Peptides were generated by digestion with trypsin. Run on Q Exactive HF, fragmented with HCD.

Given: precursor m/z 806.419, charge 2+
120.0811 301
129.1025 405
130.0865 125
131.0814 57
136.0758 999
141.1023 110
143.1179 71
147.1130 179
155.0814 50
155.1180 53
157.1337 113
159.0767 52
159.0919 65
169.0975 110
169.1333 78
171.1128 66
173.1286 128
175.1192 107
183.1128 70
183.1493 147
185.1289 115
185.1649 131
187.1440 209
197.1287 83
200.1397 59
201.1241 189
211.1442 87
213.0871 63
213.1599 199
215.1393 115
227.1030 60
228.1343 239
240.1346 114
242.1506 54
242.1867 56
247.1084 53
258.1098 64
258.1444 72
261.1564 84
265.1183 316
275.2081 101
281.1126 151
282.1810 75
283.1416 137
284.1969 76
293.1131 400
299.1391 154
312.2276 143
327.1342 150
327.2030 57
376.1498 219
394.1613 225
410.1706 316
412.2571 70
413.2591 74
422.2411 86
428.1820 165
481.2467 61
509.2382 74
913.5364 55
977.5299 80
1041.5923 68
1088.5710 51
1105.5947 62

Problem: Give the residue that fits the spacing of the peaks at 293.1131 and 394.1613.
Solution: The spacing comes out at 101.0482. That corresponds to threonine (T), residue mass 101.0477.

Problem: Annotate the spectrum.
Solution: 129.1025 y1-18; 130.0865 y1-17; 136.0758 Y immonium; 147.1130 y1; 265.1183 a2; 275.2081 y2; 293.1131 b2; 376.1498 b3-18; 394.1613 b3; 913.5364 y8-64; 977.5299 y8; 1041.5923 y9-64; 1088.5710 y9-17; 1105.5947 y9

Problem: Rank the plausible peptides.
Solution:
- YETLQEELM[Oxidation]ALKK	0.99

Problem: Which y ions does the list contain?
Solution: y1, y2, y8 and y9.

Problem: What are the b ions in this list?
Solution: b2 and b3.

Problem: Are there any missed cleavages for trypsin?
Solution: After K12; 1 in total.

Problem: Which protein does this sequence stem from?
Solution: Keratin, type I cytoskeletal 9 (KRT9, P35527, Homo sapiens), residues 278 to 290.